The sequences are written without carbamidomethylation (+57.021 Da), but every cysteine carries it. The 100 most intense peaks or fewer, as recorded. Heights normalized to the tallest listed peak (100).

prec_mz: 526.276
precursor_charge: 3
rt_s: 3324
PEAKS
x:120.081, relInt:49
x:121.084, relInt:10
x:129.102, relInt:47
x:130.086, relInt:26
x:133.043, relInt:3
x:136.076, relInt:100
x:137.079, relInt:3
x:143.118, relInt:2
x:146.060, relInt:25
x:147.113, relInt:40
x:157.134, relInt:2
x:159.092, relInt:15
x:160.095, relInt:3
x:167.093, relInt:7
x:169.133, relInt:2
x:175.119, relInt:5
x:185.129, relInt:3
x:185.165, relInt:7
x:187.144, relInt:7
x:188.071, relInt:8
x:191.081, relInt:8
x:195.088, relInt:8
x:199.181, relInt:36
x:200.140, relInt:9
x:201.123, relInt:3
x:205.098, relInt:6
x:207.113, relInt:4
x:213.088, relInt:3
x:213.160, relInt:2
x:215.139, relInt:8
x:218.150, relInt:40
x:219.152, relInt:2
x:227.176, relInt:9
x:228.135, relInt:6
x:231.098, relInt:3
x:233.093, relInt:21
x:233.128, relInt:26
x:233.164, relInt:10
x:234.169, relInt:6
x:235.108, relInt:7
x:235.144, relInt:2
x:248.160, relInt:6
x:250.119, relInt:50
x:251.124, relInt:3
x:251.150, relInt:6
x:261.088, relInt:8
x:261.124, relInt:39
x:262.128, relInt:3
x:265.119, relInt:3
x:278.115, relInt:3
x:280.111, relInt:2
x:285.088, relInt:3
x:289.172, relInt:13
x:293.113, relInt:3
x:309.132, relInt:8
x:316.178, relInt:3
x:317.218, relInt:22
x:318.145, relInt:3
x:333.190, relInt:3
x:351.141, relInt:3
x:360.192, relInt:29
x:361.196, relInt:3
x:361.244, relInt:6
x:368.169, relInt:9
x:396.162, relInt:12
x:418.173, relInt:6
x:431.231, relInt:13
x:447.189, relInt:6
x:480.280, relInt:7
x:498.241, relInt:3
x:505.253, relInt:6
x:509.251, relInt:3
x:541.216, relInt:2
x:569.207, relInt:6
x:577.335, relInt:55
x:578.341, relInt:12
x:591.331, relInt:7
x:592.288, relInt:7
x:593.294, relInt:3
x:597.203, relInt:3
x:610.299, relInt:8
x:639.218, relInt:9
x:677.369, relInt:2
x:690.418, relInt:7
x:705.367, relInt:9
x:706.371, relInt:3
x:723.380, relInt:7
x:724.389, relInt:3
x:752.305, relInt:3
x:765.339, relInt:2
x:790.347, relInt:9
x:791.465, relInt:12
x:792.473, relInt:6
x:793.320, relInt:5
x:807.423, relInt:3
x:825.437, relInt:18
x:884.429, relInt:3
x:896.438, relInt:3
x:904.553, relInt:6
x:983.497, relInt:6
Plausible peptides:
* NYSNGHITIPYVAK, 0.99
Elemental formula: C72H109N19O21 | Monoisotopic mass: 1575.8045 Da | Bond coverage: 9 of 13 | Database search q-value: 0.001 | Protein: Urocanate hydratase (hutU, Q73JG9) | Position in protein: 647-660
Ions assigned:
136.076 → imm. Y
577.335 → y5+
250.119 → a2+
129.102 → y1-H2O+
147.113 → y1+
218.150 → y2+
360.192 → internal-PYV
130.086 → y1-NH3+
317.218 → y3+
289.172 → y5++
431.231 → internal-PYVA
578.341 → y5+ M+1
396.162 → internal-SNGH
791.465 → y7+
200.140 → y2-H2O+
261.088 → b2-NH3+
309.132 → internal-NGH
723.380 → y13-NH3++
690.418 → y6+
480.280 → y4+
904.553 → y8+
792.473 → y7+ M+1
361.196 → internal-PYV M+1
137.079 → imm. Y M+1
278.115 → b2+
201.123 → y2-NH3+
251.124 → a2+ M+1
219.152 → y2+ M+1

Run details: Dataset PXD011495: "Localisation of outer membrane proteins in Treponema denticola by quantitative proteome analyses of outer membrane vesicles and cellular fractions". Derived from Treponema denticola ATCC 35405. Proteins were proteolysed with trypsin. Instrument: Q Exactive, HCD.